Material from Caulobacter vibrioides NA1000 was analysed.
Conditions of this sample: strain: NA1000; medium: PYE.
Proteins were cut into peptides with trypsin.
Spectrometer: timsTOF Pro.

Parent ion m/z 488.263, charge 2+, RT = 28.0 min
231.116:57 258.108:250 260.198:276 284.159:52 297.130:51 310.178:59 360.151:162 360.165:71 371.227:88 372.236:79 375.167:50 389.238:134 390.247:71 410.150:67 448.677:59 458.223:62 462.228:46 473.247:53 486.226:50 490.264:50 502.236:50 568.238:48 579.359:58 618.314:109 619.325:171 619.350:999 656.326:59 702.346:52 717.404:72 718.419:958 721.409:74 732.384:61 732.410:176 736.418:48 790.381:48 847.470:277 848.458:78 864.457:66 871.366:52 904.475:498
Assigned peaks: 231.116: int. VM | 258.108: b3 | 260.198: y2 | 310.178: y5^2 | 371.227: y3-H2O | 389.238: y3 | 473.247: int. MVEI | 619.350: y5 | 718.419: y6 | 847.470: y7 | 904.475: y8
Proposed peptide: AGEVMVEIK (prob. 0.99)
Mods: none
Molecular formula: C42H74N10O14S
Theoretical neutral mass: 974.5107 Da
Matched intensity: 64%
Bond coverage: 6 of 8
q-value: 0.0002
Precursor neutral mass: 974.511 Da